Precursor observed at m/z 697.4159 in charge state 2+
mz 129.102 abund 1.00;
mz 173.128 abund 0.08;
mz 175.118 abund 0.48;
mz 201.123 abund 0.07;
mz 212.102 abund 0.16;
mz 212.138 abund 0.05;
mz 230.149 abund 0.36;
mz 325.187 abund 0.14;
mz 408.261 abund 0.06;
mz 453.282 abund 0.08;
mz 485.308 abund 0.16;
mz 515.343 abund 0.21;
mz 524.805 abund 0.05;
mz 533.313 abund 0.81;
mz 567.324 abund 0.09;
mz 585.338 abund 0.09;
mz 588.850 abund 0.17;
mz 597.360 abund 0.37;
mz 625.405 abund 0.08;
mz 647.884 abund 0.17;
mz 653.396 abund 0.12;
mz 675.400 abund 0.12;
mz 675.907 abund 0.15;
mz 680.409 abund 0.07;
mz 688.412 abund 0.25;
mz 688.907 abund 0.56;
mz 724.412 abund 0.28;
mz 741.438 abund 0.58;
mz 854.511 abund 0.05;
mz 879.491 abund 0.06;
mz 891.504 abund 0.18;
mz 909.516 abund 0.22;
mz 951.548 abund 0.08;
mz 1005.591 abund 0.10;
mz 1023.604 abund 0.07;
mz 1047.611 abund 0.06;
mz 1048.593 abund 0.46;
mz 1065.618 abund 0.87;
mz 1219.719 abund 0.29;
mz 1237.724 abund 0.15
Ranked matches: {"VTKPNIPEAIRR": "high, 99%"}
Mods: none | Elemental formula: C61H108N20O17 | Error: -2.1 ppm | Matched intensity: 75% | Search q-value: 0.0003 | Source protein: Erlin-2 (ERLIN2, O94905) | Measured neutral mass: 1392.817 Da | Residues the ladder does not order: P4-I6, P7-E8, A9-R11
Assigned peaks:
- 175.118: y1
- 515.343: y4
- 741.438: y6
- 1065.618: y9
- 533.313: y9++
- 597.360: y10++
- 647.884: y11++
- 201.123: b2
- 653.396: b6
- 879.491: b8
- 1219.719: b11
- 724.412: y6-NH3
- 951.548: y8-NH3
- 1047.611: y9-H2O
- 1048.593: y9-NH3
- 524.805: y9-NH3++
- 588.850: y10-NH3++
- 408.261: b4-H2O
- 173.128: a2
- 625.405: a6
- 688.412: prec-H2O++
- 688.907: prec-NH3++
- 212.102: int PN
- 212.138: int TK-H2O
- 230.149: int TK
- 325.187: int PNI
- 453.282: int KPNI
- 567.324: int PEAIR

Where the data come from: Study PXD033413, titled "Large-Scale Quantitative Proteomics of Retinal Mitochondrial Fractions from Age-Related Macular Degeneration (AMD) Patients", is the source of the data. The sample was obtained from Homo sapiens. Recorded for this sample: material: retinal pigment epithelium, organelle-enriched fraction; clinical group: no AMD (Minnesota Grading System stage 1). Enzymatic digestion was performed using trypsin. The instrument used was Orbitrap Fusion Lumos.